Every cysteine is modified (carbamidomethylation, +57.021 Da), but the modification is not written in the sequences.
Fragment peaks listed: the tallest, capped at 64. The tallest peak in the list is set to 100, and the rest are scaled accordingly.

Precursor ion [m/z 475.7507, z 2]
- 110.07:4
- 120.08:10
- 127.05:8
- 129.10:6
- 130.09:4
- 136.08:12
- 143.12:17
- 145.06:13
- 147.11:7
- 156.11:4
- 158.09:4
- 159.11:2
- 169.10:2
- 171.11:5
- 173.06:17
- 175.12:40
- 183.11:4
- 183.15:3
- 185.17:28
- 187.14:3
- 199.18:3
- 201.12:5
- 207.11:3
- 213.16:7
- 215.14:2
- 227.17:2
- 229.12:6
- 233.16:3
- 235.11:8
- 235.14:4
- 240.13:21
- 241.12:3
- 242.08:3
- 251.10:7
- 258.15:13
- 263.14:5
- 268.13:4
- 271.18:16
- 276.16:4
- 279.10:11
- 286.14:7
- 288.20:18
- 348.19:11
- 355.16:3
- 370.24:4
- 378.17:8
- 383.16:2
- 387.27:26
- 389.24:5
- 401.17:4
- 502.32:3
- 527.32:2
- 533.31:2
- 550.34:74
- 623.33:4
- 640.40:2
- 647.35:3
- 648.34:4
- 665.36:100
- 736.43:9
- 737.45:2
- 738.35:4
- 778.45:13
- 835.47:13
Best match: N[Deamidated]GLDYVIR
Estimated probability: 99%
Close rivals: none close
Elemental formula: C42H67N11O14; Matched intensity: 76%; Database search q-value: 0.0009
Labelled peaks: 175.12 [y1]; 288.20 [y2]; 387.27 [y3]; 550.34 [y4]; 665.36 [y5]; 778.45 [y6]; 835.47 [y7]; 173.06 [b2]; 286.14 [b3]; 401.17 [b4]; 158.09 [y1-NH3]; 271.18 [y2-NH3]; 370.24 [y3-NH3]; 533.31 [y4-NH3]; 647.35 [y5-H2O]; 648.34 [y5-NH3]; 268.13 [b3-H2O]; 383.16 [b4-H2O]; 145.06 [a2]; 258.15 [a3]; 143.12 [int(GL-CO)]; 171.11 [int(GL)]; 185.17 [int(VI-CO)]; 201.12 [int(LD-CO)]; 213.16 [int(VI)]; 229.12 [int(LD)]; 235.14 [int(YV-CO)]; 251.10 [int(DY-CO)]; 263.14 [int(YV)]; 279.10 [int(DY)]; 378.17 [int(DYV)]; 136.08 [immonium Y]

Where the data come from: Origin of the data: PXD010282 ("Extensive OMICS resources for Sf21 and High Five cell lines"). Species in the dataset: Spodoptera frugiperda and Trichoplusia ni. Recorded for this sample: strain: Sf21; material: cells; extract: tryptic peptides, high pH reversed-phase prefractionated; method: MaxQuant Andromeda peak list, HCD FTMS. Proteins were digested with trypsin. These are deconvoluted peaks, so an ion of higher charge, the precursor included, can appear at its 1+ m/z.